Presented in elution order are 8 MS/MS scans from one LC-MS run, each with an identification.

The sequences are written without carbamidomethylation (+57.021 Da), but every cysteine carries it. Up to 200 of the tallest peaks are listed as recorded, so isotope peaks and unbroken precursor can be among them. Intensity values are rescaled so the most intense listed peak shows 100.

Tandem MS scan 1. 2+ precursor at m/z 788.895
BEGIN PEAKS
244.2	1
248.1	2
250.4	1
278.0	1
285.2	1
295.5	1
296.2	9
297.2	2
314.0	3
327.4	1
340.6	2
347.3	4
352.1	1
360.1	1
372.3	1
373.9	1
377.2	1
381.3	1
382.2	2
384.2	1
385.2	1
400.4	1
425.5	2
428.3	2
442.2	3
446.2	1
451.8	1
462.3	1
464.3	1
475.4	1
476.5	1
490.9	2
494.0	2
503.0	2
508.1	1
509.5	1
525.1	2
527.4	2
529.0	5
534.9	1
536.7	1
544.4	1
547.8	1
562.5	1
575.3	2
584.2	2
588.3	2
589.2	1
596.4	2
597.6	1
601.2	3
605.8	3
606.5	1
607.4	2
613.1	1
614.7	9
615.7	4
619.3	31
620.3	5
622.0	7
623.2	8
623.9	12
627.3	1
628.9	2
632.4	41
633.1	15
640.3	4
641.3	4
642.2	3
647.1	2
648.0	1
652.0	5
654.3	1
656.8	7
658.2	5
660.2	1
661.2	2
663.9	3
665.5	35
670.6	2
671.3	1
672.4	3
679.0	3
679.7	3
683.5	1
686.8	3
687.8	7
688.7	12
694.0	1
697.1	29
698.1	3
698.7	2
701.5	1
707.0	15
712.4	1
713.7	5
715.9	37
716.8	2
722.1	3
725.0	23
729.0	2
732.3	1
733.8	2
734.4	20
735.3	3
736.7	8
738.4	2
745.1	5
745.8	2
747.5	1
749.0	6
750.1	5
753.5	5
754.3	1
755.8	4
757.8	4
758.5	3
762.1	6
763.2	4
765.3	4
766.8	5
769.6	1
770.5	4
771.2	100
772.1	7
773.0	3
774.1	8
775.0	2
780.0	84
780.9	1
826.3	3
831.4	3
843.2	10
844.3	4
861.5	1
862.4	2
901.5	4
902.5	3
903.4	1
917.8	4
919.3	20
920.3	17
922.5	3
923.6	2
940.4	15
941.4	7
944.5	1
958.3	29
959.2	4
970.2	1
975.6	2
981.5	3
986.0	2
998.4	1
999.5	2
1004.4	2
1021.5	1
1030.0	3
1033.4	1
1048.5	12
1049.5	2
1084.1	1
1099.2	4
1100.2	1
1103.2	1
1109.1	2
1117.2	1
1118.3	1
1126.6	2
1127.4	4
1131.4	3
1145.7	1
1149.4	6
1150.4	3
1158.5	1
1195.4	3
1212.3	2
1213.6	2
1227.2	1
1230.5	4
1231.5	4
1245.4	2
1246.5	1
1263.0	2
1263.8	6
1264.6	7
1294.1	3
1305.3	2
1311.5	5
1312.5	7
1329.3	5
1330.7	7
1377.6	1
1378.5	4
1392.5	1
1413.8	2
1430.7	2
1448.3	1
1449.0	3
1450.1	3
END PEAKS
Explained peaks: 314.0: b3, 619.3: y6, 620.3: y6 M+1, 623.2: y12-H2O^2, 632.4: y12^2, 658.2: b6, 665.5: b13^2, 697.1: b7-H2O or y13^2, 715.9: b14^2, 734.4: y7, 735.3: y7 M+1, 780.0: p-H2O^2, 826.3: b8-NH3, 843.2: b8, 844.3: b8 M+1, 901.5: y9-H2O, 919.3: y9, 940.4: b9-H2O, 941.4: b9-H2O M+1, 958.3: b9, 959.2: b9 M+1, 1048.5: y10, 1049.5: y10 M+1, 1230.5: b12, 1311.5: b13-H2O, 1312.5: b13-NH3
Peptide call: SPENTEGKDGSKVTK
Certainty: very strong
Runners-up: none
Mods: none
Species: Homo sapiens
Residues the ladder does not order: S1-E3, N4-T5, G7-K8, G10-K12

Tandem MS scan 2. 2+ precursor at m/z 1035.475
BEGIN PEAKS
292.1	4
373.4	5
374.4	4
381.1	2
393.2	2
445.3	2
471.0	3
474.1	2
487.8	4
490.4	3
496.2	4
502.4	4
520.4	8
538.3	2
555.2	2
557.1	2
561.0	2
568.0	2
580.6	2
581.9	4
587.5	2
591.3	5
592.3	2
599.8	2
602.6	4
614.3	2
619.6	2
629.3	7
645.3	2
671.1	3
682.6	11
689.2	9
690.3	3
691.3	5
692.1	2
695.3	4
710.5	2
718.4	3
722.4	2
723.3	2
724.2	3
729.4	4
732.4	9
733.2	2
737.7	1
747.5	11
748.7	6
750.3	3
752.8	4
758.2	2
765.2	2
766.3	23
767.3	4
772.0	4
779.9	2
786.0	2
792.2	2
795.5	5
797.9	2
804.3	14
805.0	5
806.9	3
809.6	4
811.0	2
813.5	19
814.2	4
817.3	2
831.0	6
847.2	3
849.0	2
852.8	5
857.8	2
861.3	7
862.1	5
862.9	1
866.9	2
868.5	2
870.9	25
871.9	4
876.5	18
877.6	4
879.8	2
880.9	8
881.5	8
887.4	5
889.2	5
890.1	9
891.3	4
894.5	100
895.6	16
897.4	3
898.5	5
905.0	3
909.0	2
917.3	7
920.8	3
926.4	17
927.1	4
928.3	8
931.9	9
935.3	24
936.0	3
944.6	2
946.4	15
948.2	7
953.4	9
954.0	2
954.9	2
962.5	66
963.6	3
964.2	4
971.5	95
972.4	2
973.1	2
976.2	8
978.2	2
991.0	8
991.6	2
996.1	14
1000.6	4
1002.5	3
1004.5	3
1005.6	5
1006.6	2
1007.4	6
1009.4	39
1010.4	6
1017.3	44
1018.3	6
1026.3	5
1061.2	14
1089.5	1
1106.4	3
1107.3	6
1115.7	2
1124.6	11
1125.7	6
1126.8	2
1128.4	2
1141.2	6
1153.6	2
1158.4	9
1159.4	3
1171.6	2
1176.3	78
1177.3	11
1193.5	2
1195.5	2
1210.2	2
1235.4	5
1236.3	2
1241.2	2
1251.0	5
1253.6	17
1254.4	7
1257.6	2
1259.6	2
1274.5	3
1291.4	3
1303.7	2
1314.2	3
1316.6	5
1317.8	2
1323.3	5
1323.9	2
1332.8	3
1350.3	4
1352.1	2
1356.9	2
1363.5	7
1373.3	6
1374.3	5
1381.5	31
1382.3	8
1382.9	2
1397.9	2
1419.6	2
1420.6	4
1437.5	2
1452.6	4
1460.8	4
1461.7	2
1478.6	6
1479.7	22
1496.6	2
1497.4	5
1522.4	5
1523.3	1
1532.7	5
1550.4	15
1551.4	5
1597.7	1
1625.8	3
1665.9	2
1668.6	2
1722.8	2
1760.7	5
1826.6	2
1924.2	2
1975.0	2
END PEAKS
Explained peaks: 292.1: y2-H2O, 520.4: y4, 591.3: y5, 592.3: y5 M+1, 682.6: y11-H2O^2, 689.2: b6, 690.3: b6 M+1, 729.4: y6-H2O, 747.5: y6, 748.7: y6 M+1, 804.3: y13-H2O^2, 813.5: y13^2, 870.9: y14^2, 876.5: y7-H2O, 877.6: y7-H2O M+1, 894.5: y7, 895.6: y7 M+1, 926.4: y15-H2O^2, 928.3: b8-H2O, 935.3: y15^2, 946.4: b8, 962.5: b16^2, 1009.4: y8, 1010.4: y8 M+1, 1061.2: b9, 1124.6: y9, 1125.7: y9 M+1, 1158.4: b10-H2O, 1176.3: b10, 1177.3: b10 M+1, 1253.6: y10, 1254.4: y10 M+1, 1323.3: b11, 1381.5: y11, 1478.6: y12-H2O, 1479.7: b12 or y12-NH3, 1496.6: y12, 1532.7: b13-H2O, 1550.4: b13, 1551.4: b13 M+1, 1625.8: y13, 1760.7: b15
Peptide call: AEEDEDKEDDFRAPLYK
Certainty: very strong
Runners-up: none
Mods: none
Species: Homo sapiens
Residues the ladder does not order: A1-E2, P14-L15

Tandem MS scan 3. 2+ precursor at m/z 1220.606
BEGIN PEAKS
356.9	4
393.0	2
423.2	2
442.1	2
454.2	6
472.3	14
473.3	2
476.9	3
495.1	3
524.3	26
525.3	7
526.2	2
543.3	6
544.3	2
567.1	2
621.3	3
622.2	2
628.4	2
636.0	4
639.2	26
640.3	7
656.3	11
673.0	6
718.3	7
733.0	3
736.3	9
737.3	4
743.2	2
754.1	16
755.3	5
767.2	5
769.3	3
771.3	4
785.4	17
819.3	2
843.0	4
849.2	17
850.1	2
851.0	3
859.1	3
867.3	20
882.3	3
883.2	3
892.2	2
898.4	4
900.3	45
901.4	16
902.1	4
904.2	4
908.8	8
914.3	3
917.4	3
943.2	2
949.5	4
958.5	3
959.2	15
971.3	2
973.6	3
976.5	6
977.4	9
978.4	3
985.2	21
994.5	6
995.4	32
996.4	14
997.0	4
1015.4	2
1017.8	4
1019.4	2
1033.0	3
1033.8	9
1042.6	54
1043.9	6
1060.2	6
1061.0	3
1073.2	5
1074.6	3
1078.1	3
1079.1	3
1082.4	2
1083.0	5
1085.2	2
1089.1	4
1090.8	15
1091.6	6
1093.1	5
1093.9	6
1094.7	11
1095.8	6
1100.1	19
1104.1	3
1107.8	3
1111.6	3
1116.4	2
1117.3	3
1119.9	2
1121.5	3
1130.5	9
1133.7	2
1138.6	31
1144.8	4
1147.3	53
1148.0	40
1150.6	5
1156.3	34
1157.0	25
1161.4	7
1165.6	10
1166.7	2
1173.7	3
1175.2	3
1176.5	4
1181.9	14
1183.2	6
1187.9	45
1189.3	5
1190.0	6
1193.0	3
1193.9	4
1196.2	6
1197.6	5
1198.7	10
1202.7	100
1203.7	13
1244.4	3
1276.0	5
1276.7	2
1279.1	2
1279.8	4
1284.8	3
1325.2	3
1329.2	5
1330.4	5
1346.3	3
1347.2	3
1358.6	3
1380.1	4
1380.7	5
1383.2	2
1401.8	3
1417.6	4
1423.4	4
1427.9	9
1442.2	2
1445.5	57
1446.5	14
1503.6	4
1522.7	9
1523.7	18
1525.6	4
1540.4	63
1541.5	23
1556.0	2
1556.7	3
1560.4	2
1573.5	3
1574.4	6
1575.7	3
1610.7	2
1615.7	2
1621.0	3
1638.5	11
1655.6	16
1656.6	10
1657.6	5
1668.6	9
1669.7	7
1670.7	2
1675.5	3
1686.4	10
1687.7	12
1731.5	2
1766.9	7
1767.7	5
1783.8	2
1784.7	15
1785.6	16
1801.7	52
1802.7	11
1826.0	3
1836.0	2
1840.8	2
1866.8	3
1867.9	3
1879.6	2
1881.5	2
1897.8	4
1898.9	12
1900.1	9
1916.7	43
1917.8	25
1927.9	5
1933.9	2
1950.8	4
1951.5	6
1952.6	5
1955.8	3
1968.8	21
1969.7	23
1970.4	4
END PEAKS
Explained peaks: 423.2: y3, 472.3: b4, 473.3: b4 M+1, 524.3: y4, 525.3: y4 M+1, 639.2: y5 or b6-NH3, 656.3: b6, 736.3: y6-H2O, 737.3: y6-H2O M+1, 754.1: y6, 755.3: y6 M+1, 767.2: b7-H2O, 785.4: b7, 867.3: y7, 882.3: b8-H2O, 883.2: b8-NH3, 900.3: b8, 901.4: b8 M+1, 977.4: y8-H2O, 995.4: y8, 996.4: y8 M+1, 1042.6: y18^2, 1090.8: b19^2 or y19-H2O^2, 1100.1: y19^2, 1147.3: b20^2 or y20-H2O^2, 1156.3: y20^2, 1161.4: b10, 1165.6: y10, 1166.7: y10 M+1, 1445.5: b13, 1446.5: b13 M+1, 1522.7: y13-H2O, 1523.7: y13-NH3, 1655.6: y14, 1656.6: y14 M+1, 1668.6: b15-H2O, 1783.8: b16-H2O, 1784.7: y15, 1785.6: y15 M+1, 1801.7: b16, 1802.7: b16 M+1, 1897.8: y16, 1916.7: b17, 1917.8: b17 M+1, 1950.8: y17-H2O, 1968.8: y17, 1969.7: y17 M+1
Peptide call: KLDDAIEDCTNAVKLDDTYIK
Certainty: very strong
Runners-up: none
Mods: only the fixed ones
Species: Homo sapiens
Residues the ladder does not order: C9-T10, A12-V13, Y19-K21

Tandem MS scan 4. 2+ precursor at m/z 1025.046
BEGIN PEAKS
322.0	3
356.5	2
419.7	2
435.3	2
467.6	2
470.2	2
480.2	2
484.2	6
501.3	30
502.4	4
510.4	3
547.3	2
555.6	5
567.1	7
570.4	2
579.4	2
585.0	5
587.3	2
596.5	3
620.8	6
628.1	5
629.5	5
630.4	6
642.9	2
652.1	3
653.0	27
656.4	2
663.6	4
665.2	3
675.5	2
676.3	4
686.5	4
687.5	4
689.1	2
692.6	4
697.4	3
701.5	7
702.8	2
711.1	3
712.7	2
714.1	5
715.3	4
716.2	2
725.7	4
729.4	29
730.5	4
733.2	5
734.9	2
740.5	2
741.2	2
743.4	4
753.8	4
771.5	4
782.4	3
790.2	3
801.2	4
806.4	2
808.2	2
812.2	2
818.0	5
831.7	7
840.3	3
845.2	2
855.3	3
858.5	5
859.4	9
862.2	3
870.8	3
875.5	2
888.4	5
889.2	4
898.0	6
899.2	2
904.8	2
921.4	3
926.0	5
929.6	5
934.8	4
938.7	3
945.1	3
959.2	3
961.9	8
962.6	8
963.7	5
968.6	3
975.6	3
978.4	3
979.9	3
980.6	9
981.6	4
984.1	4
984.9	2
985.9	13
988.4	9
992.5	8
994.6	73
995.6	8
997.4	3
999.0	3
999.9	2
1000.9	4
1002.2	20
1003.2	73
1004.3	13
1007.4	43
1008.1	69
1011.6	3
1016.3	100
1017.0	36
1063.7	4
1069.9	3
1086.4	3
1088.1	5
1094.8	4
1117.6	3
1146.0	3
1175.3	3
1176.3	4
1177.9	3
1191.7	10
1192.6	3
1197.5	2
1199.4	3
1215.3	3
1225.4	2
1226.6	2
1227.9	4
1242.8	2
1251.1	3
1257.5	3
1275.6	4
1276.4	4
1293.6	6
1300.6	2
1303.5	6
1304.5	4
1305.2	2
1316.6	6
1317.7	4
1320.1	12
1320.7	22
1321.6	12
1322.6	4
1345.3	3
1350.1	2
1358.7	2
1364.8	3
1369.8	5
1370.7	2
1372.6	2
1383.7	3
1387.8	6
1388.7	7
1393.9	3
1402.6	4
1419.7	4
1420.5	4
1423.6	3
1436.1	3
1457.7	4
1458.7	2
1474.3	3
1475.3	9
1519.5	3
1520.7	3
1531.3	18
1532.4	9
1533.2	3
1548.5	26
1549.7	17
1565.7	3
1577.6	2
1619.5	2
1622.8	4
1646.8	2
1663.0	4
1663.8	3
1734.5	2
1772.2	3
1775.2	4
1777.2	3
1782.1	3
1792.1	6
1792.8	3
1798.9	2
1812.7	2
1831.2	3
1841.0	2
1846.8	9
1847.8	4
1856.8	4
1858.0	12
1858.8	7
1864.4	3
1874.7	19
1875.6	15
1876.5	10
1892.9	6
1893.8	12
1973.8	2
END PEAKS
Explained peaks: 501.3: y4, 502.4: y4 M+1, 547.3: a5, 630.4: y5, 729.4: y6, 730.5: y6 M+1, 858.5: y7, 962.6: b9, 963.7: b9 M+1, 1016.3: p-H2O^2, 1063.7: b10, 1191.7: b11, 1192.6: b11 M+1, 1316.6: y11, 1317.7: y11 M+1, 1320.7: b12, 1321.6: b12 M+1, 1387.8: y12, 1419.7: b13, 1420.5: b13 M+1, 1548.5: b14, 1549.7: b14 M+1, 1858.0: b17-NH3, 1858.8: b17-NH3 M+1, 1892.9: y17
Peptide call: RTGLFSATQTQEVENLVR
Certainty: very strong
Runners-up: none
Mods: none
Species: Homo sapiens
Residues the ladder does not order: T2-S6, T8-Q9, N15-R18

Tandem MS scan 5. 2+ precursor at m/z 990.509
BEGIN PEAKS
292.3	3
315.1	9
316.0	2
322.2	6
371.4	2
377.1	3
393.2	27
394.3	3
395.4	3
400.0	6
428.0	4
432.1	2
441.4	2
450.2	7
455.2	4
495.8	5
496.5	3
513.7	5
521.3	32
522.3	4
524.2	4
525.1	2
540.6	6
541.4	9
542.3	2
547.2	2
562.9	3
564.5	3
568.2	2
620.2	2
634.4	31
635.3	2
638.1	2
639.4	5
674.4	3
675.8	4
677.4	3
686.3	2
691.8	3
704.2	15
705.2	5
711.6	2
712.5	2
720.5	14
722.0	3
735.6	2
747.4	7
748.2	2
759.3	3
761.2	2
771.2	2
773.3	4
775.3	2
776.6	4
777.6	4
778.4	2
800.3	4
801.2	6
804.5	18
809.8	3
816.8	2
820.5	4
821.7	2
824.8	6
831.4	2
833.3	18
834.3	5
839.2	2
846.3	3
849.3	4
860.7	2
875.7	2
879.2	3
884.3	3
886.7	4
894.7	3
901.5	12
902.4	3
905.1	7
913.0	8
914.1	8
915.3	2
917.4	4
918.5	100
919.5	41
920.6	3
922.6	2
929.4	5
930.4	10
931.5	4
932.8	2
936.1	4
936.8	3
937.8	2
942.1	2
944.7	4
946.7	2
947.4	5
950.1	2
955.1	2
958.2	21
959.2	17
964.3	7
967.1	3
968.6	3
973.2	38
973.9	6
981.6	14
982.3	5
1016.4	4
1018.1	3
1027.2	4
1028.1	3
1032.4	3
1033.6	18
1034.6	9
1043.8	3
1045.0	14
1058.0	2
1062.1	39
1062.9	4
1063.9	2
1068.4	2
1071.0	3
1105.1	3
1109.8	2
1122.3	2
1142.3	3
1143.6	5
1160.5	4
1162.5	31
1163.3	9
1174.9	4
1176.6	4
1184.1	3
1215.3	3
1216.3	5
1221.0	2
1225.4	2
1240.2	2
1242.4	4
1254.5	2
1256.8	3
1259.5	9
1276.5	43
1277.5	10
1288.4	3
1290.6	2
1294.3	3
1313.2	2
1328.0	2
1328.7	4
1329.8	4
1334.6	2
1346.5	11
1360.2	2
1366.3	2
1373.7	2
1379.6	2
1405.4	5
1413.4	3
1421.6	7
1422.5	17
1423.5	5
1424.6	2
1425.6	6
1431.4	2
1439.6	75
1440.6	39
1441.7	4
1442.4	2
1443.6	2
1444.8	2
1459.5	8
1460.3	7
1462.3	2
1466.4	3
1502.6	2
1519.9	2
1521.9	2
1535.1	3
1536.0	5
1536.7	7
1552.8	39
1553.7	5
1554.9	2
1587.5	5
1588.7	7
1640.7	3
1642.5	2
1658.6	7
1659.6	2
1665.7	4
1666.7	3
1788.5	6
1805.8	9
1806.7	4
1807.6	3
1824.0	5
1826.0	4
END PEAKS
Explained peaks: 315.1: b3, 322.2: y2, 393.2: y3, 394.3: y3 M+1, 428.0: b4, 521.3: y4, 522.3: y4 M+1, 541.4: b5, 542.3: b5 M+1, 634.4: y5, 635.3: y5 M+1, 686.3: b6-H2O, 704.2: b6, 705.2: b6 M+1, 720.5: y12^2, 747.4: y6, 748.2: y6 M+1, 800.3: b7-H2O, 801.2: b7-NH3, 804.5: y7, 833.3: y14^2, 901.5: y8-NH3, 902.4: y8-NH3 M+1, 918.5: y8, 919.5: y8 M+1, 929.4: b8-H2O, 930.4: b8-NH3, 931.5: b8-NH3 M+1, 947.4: b8, 981.6: p-H2O^2, 1033.6: y9, 1034.6: y9 M+1, 1062.1: b9, 1162.5: y10, 1215.3: b11-H2O, 1259.5: y11-NH3, 1276.5: y11, 1277.5: y11 M+1, 1346.5: b12, 1421.6: y12-H2O, 1422.5: y12-NH3, 1423.5: y12-NH3 M+1, 1439.6: y12, 1440.6: y12 M+1, 1459.5: b13, 1460.3: b13 M+1, 1552.8: y13, 1553.7: y13 M+1, 1640.7: b15-H2O, 1805.8: b16, 1806.7: b16 M+1
Peptide call: GPCIIYNEDNGIIKAFR
Certainty: very strong
Runners-up: none
Mods: only the fixed ones
Species: Homo sapiens
Residues the ladder does not order: G1-C3

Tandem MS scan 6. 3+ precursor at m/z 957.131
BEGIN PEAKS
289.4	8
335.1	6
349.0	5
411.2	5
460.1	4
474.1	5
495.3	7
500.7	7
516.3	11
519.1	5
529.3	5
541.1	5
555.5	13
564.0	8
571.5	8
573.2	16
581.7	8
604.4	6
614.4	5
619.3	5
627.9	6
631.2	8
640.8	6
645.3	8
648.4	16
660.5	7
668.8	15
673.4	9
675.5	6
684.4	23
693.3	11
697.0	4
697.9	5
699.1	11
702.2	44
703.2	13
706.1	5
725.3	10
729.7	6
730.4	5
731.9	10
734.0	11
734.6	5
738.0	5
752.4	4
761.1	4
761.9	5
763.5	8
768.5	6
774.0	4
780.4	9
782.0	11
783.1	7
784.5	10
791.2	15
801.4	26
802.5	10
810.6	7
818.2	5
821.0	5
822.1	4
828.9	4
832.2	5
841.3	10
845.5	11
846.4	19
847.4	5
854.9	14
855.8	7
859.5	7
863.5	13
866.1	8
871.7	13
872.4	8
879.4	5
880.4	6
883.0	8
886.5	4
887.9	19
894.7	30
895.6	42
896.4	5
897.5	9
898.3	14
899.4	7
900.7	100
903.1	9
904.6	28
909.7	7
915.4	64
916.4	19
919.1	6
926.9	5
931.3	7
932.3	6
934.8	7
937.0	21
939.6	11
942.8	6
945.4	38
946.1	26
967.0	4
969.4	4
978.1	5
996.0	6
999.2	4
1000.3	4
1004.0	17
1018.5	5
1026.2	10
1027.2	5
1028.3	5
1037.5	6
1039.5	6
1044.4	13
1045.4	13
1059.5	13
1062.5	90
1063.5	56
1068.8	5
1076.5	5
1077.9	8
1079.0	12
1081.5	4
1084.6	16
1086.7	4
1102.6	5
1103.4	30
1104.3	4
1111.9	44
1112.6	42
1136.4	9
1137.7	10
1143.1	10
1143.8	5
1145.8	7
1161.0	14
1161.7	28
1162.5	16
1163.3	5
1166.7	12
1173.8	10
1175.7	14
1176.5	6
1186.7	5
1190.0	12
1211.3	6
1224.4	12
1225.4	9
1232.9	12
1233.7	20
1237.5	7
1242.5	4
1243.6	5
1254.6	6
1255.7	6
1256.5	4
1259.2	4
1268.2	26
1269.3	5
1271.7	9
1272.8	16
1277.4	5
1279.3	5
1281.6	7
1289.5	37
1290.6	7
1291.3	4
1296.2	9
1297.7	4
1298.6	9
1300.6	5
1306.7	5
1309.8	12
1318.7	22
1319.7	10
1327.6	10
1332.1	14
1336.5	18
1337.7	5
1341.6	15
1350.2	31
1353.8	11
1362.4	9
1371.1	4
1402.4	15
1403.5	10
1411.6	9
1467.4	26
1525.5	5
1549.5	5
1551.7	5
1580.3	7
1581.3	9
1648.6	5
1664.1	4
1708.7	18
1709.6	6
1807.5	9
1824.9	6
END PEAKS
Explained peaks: 335.1: y3, 519.1: b5, 573.2: y5, 668.8: b12^2, 702.2: y6, 703.2: y6 M+1, 725.3: b13-H2O^2, 782.0: b14-H2O^2, 801.4: y7, 802.5: y7 M+1, 854.9: b15^2, 863.5: b8, 898.3: y8-NH3, 899.4: y8-NH3 M+1, 900.7: y23^3, 904.6: b16^2, 915.4: y8, 916.4: y8 M+1, 1004.0: y17^2, 1062.5: y9, 1063.5: y9 M+1, 1084.6: b19^2, 1111.9: y19^2, 1161.7: y10, 1162.5: y10 M+1, 1232.9: y21^2, 1268.2: b22^2, 1289.5: y11, 1290.6: y11 M+1, 1318.7: b23^2, 1336.5: b12, 1350.2: y23^2, 1362.4: b24^2, 1708.7: b15, 1709.6: b15 M+1
Peptide call: AVSFNKSESQEEMLQVFNVETHTSK
Certainty: very strong
Runners-up: none
Mods: none
Species: Homo sapiens
Residues the ladder does not order: A1-V2, S3-F4, S7-E8, S9-E12, M13-L14, T21-H22

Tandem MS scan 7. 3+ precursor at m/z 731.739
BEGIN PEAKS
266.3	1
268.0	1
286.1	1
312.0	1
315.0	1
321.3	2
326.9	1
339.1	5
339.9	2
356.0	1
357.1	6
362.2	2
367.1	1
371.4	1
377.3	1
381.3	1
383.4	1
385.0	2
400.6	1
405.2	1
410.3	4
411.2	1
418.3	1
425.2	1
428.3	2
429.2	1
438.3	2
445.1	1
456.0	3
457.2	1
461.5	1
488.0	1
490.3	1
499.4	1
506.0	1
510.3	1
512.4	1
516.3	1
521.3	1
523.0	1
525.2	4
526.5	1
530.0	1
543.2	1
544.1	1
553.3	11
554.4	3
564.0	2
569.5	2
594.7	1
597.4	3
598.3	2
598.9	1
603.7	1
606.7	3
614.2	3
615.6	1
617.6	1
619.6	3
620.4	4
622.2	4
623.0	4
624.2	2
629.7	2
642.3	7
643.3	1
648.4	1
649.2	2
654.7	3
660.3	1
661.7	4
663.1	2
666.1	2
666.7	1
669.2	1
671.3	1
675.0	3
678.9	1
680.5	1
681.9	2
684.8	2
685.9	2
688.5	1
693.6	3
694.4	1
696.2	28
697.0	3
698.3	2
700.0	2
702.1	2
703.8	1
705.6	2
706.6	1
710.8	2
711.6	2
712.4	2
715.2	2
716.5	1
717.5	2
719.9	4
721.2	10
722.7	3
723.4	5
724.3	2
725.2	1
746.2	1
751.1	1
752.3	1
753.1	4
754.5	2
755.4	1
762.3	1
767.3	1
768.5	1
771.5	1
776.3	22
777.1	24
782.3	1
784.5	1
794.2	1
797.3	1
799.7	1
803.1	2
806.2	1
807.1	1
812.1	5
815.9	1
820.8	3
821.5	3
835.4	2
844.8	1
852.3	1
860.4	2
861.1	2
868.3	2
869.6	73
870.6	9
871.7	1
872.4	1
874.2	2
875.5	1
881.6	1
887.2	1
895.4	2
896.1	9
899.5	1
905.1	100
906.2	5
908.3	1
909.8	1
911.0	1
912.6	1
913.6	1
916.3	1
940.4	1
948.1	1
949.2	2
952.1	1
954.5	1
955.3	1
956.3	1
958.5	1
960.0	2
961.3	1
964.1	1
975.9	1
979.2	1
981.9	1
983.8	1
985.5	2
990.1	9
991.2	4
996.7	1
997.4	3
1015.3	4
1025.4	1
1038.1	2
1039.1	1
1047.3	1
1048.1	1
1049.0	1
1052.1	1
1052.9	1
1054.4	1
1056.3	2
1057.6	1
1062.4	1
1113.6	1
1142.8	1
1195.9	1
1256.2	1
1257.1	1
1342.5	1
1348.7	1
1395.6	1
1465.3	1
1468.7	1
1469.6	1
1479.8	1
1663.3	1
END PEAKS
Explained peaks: 553.3: y5, 554.4: y5 M+1, 606.7: b11^2, 642.3: b6, 643.3: b6 M+1, 721.2: b13^2, 776.3: y14^2, 820.8: b15^2, 869.6: y15^2 or b16^2, 896.1: y16-H2O^2, 905.1: y16^2, 990.1: y18^2, 1056.3: b10
Peptide call: VDGIAWSPETRLDSLPPVIK
Certainty: very strong
Runners-up: none
Mods: none
Species: Homo sapiens
Residues the ladder does not order: V1-D2, G3-I4, A5-W6, S7-T10, L12-D13, S14-L15, P16-K20

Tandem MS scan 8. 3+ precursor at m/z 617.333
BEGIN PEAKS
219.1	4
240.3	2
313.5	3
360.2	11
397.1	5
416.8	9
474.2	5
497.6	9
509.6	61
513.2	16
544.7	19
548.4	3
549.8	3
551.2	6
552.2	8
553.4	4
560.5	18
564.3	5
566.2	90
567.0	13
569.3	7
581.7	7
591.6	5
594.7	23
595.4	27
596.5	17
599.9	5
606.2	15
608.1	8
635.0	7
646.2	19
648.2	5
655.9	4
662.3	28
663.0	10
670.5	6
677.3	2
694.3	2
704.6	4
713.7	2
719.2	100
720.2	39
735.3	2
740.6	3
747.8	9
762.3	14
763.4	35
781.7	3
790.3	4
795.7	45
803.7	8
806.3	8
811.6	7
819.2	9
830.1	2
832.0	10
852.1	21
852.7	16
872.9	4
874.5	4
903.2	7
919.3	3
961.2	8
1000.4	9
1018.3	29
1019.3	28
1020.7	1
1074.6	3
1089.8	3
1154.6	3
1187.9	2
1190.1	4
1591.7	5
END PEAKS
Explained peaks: 360.2: y6^2, 416.8: y7^2, 474.2: b9^2, 509.6: b10^2, 544.7: y11^2, 566.2: b11^2, 594.7: b12^2 or y12^2, 646.2: b5-NH3, 662.3: y5, 663.0: b5, 719.2: y6, 720.2: y6 M+1, 762.3: b6, 795.7: b15^2, 819.2: b7, 832.0: y7, 852.1: b16^2, 903.2: y8, 1000.4: b10-H2O, 1018.3: b10
Peptide call: [Gln->pyro-Glu]-QKYFLVGAGAIGCELLK
Certainty: strong
Runners-up: none
Mods: cyclisation to pyroglutamate on the N-terminus
Species: Homo sapiens
Residues the ladder does not order: Q1-L5, A8-G9, C13-L15

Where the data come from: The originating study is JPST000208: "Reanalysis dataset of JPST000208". Sample organism: Homo sapiens. Sample conditions: material: cultured cells; health: colorectal cancer; mixed cell lines: SW480 (non-metastatic) and SW620 (metastatic). Enzyme: trypsin. Instrument used: LTQ Orbitrap Velos. Fragments were measured at unit resolution, so match them within 0.5 m/z.